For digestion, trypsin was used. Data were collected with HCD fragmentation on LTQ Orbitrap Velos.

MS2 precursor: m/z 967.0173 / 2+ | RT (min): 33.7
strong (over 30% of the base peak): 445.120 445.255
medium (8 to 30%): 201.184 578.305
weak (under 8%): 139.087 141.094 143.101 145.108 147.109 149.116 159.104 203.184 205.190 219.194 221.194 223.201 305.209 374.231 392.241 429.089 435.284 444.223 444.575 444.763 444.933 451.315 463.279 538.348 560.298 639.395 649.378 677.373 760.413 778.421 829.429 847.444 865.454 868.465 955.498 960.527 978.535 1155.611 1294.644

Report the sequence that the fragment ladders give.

With m/z 967.0173 and charge 2+, the precursor has a neutral mass of 1932.020 Da.

Reading from the C-terminal end, the y series starts at water plus a proton (19.018):
y1 451.315: +432.297 = K(+304.21)
y2 538.348: +87.033 = S
y3 639.395: +101.047 = T
y? 868.465: +229.070 = a mass that would fit D + N
y? 955.498: +87.033 = S
y? 1155.611: +200.113 = a mass that would fit L/I + S, or T + V
From the last y ion to the whole peptide (MH+): 777.42 = a gap, left open

Reading the b ions from the N-terminus, with a proton (1.007) as the start:
b1 392.241: +391.234 = S with the terminal +304.21
b2 463.279: +71.038 = A
b3 578.305: +115.026 = D
b4 677.373: +99.068 = V
b5 778.421: +101.048 = T
b6 865.454: +87.033 = S
b7 978.535: +113.081 = L/I
b? 1294.644: +316.109 = a gap, left open
Final b -> MH+ less water: 620.37 = a gap, left open

Putting the steps together: (+304.21)-SADVTSLS[229.070 Da]TSK(+304.21). This is not a full sequence. Any L could be I.

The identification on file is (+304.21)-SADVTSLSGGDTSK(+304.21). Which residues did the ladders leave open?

Gap 229.070 -> GGD (229.070)
The peptide's calculated mass is 1932.026 Da.

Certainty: 99%
Fragment annotation: 578.305: b3, 392.241: b1, 639.395: y3, 451.315: y1, 677.373: b4, 847.444: b6-H2O, 463.279: b2, 955.498: y7, 865.454: b6, 778.421: b5, 538.348: y2, 960.527: b7-H2O, 868.465: y6, 760.413: b5-H2O, 305.209: cleaved tag, 649.378: a4, 560.298: b3-H2O, 1294.644: b11, 978.535: b7, 435.284: a2, 1155.611: y9